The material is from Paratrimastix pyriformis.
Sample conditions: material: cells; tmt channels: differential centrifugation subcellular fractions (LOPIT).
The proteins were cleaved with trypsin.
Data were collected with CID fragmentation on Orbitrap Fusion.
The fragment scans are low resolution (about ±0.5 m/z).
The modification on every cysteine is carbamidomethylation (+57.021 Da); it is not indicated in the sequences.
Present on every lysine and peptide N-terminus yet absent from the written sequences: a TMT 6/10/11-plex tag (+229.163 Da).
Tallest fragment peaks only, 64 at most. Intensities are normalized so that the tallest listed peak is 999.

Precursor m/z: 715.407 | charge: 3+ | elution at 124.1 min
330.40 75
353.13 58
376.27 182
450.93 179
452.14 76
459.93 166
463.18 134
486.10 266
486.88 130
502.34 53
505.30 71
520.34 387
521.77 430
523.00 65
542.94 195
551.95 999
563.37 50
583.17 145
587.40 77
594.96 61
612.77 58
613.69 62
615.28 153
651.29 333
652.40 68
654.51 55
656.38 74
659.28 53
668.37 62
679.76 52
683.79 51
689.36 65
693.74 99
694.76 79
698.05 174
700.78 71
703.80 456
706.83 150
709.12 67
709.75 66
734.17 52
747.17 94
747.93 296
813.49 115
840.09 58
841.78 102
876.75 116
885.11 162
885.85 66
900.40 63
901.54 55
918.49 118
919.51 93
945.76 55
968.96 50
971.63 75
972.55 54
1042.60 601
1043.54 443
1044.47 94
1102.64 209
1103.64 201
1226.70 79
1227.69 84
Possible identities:
1. VTLLDEAAPSPAVMGSK (confident, 99%)
Modified residues: only the fixed ones
Backbone bonds with an ion: 9 of 16
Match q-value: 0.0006
From protein: Xanthine dehydrogenase (PAPYR_7482, A0ABQ8UD14)
Position in protein: 1628-1644
Measured neutral mass: 2143.199 Da
Order not shown by the fragments: V1-L4, D5-A7, P9-S10, P11-A12
Fragment matches: [(376.27, "y1"), (450.93, "b6++ or y7-H2O++"), (459.93, "y7++"), (463.18, "y2"), (502.34, "y3-H2O"), (520.34, "y3"), (521.77, "b8++"), (542.94, "y9-H2O++"), (551.95, "y9++"), (587.40, "y10++"), (651.29, "y4"), (652.40, "y4 isotope"), (656.38, "b4"), (698.05, "b12++"), (841.78, "b15++"), (885.11, "b16++"), (918.49, "y7"), (971.63, "b7"), (972.55, "b7 isotope"), (1042.60, "b8"), (1043.54, "b8 isotope"), (1102.64, "y9"), (1226.70, "b10")]